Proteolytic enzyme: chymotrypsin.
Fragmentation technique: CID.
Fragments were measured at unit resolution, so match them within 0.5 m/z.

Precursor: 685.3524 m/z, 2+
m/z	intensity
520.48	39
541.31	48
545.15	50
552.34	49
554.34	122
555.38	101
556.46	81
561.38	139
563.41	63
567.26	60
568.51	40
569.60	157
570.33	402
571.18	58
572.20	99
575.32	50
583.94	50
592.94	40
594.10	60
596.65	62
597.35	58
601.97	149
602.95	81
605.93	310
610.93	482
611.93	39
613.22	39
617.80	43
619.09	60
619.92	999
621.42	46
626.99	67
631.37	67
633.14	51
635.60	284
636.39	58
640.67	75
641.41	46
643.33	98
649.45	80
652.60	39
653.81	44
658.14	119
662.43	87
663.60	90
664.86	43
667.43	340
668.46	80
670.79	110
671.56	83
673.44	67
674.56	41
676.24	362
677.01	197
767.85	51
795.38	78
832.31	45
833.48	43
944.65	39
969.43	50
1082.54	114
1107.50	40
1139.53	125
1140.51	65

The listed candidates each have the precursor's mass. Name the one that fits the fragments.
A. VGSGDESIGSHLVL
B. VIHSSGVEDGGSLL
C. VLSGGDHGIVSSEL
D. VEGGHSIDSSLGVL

Answer: D

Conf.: secure
Peak labels: y6 575.32, b6 567.26, b8 795.38, b10 969.43, b11 1082.54, b12 1139.53, b12^2 570.33, b13^2 619.92, b7-18 662.43, precursor-18^2 676.24, b12 13C 1140.51